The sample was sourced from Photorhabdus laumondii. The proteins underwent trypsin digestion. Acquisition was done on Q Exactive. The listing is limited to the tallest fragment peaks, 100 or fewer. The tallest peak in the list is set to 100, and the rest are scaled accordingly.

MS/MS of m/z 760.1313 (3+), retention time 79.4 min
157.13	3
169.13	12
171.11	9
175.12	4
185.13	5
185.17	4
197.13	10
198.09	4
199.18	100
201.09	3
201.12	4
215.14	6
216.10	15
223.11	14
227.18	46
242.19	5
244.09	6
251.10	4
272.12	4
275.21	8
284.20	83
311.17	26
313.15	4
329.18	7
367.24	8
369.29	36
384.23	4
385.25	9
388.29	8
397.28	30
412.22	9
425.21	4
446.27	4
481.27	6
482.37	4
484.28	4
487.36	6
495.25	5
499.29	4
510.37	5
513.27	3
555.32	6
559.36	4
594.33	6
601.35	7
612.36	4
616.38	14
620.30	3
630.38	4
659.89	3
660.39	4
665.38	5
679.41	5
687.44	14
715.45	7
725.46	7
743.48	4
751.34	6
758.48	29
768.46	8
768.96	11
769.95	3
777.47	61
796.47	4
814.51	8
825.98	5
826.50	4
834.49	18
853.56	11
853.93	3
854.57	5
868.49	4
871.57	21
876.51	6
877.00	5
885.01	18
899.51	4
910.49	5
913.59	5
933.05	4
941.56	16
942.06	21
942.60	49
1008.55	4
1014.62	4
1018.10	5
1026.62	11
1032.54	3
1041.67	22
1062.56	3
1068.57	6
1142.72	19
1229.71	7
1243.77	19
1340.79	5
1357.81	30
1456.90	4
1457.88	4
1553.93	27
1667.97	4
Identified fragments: 275.21 y2 +KK, 388.29 y3 +L, 487.36 y4 +V, 687.44 y6 +AE, 758.48 y7 +A, 871.57 y8 +I, 942.60 y9 +A, 1041.67 y10 +V, 1142.72 y11 +T, 1243.77 y12 +T, 1357.81 y13 +N, 679.41 y13²⁺, 1553.93 y15 +PV, 777.47 y15²⁺, 1667.97 y16 +N, 834.49 y16²⁺, 885.01 y17²⁺ +T, 941.56 y18²⁺ +I, 1026.62 y20²⁺ +GI, 227.18 b2 +LI, 284.20 b3 +G, 397.28 b4 +I, 510.37 b5 +I, 725.46 b7 +TN, 853.56 y8-H2O, 768.46 y15-H2O²⁺, 768.96 y15-NH3²⁺, 825.98 y16-NH3²⁺, 933.05 y18-NH3²⁺, 1018.10 y20-NH3²⁺, 199.18 a2, 369.29 a4, 482.37 a5, 157.13 internal AI-CO, 169.13 internal PV-CO, 171.11 internal IG, 185.13 internal AI, 197.13 internal PV, 198.09 internal TN-H2O, 201.09 internal AE, 201.12 internal TV, 215.14 internal IT, 216.10 internal TN, 242.19 internal LK, 272.12 internal AAE, 311.17 internal NPV, 313.15 internal TNP, 329.18 internal ITN, 385.25 internal GIIT, 412.22 internal TNPV, 425.21 internal NPVN, 513.27 internal PVNTT, 854.57 y8-H2O 13C, 942.06 y18²⁺ 13C
Plausible peptides:
1. LIGIITNPVNTTVAIAAEVLKK | 99%
Modifications: none; Elemental formula: C104H184N26O30; Calculated mass: 2277.3672 Da; Error: +2.1 ppm; Cleavages seen: 17 of 21; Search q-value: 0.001; Protein: Malate dehydrogenase (mdh, Q7MYW9); Location: 113-134; Observed mass: 2277.372 Da